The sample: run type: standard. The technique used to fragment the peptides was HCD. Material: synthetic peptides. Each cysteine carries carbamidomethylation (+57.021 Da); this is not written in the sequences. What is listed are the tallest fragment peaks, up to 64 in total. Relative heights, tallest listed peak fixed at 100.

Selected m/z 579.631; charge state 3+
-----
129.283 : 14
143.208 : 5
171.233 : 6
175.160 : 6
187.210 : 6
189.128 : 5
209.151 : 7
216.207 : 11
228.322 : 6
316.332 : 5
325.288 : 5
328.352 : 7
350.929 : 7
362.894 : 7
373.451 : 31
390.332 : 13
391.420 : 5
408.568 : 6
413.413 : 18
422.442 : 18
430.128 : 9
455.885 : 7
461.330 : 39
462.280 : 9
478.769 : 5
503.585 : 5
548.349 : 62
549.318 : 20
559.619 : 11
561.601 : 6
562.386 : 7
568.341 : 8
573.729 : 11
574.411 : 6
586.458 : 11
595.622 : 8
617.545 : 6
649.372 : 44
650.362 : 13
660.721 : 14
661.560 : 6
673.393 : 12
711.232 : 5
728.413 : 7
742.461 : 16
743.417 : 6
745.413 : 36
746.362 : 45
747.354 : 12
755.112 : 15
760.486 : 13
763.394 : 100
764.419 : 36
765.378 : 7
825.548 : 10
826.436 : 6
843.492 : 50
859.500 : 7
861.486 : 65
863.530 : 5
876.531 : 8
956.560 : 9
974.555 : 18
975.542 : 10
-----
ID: KINETSSTINTSANTR (uncertain)
Precursor neutral mass: 1735.871 Da
Identified fragments: nothing assigned